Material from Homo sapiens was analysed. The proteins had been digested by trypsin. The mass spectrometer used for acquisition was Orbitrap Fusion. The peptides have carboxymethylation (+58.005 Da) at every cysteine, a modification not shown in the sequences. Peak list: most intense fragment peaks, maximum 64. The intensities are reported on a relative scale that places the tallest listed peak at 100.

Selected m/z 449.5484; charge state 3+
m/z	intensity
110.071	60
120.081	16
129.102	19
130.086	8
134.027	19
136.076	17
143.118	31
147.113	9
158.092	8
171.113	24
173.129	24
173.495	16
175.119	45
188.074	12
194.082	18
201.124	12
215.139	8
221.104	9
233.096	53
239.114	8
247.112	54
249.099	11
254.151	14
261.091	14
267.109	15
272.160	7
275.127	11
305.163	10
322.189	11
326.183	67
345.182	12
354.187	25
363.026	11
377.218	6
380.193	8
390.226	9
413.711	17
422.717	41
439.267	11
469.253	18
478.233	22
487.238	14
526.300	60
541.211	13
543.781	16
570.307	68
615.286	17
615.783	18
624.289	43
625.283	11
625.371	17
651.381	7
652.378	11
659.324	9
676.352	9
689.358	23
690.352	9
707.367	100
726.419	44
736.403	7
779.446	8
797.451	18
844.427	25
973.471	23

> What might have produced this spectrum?
1) VCIEHHTFFR - almost certain

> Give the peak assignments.
immonium H = 110.071, immonium F = 120.081, y1-NH3+ = 158.092, y1+ = 175.119, internal HT-H2O = 221.104, a2+ = 233.096, internal HT = 239.114, internal EH-H2O = 249.099, b2+ = 261.091, internal EH = 267.109, internal HH = 275.127, y2-NH3+ = 305.163, y2+ = 322.189, y5-H2O++ = 345.182, y5++ = 354.187, internal IEH = 380.193, y6-H2O++ = 413.711, y6++ = 422.717, y7-H2O++ = 478.233, y7++ = 487.238, internal CIEH = 541.211, y8++ = 543.781, y4+ = 570.307, y9-H2O++ = 615.286, y9-H2O++ M+1 = 615.783, y9++ = 624.289, y5-H2O+ = 689.358, y5+ = 707.367, y6+ = 844.427, y7+ = 973.471